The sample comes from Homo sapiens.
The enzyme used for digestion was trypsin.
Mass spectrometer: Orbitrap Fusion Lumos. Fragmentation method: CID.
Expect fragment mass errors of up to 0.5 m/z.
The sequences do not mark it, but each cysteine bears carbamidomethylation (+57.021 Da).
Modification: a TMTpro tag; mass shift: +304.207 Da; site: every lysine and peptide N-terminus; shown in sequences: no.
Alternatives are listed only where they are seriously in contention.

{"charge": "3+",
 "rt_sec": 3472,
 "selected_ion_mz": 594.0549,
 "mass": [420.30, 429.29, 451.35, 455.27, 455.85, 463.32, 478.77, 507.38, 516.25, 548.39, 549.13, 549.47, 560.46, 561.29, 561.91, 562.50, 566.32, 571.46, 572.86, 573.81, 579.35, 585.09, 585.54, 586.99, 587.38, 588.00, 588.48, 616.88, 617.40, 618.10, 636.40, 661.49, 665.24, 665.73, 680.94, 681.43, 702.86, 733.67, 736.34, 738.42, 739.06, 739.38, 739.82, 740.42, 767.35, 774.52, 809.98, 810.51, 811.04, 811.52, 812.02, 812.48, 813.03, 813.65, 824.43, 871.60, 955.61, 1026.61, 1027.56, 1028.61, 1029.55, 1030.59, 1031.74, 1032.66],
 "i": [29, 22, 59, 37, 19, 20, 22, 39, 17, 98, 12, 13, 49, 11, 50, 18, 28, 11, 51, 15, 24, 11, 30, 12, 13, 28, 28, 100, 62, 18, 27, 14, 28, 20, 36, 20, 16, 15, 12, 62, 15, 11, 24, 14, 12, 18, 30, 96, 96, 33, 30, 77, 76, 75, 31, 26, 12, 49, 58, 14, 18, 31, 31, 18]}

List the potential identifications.
DGKPLLPK
Match probability: 99%
Alternatives: none

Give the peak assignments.
420.30 (b1); 451.35 (y1); 455.27 (b3²⁺); 548.39 (y2); 560.46 (b5²⁺); 616.88 (b6²⁺); 661.49 (y3); 665.73 (b7²⁺); 680.94 (y7²⁺); 774.52 (y4); 871.60 (y5)

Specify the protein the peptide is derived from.
Calpastatin (CAST, P20810), residues 490 to 497.

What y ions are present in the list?
y1, y2, y3, y4, y5 and y7.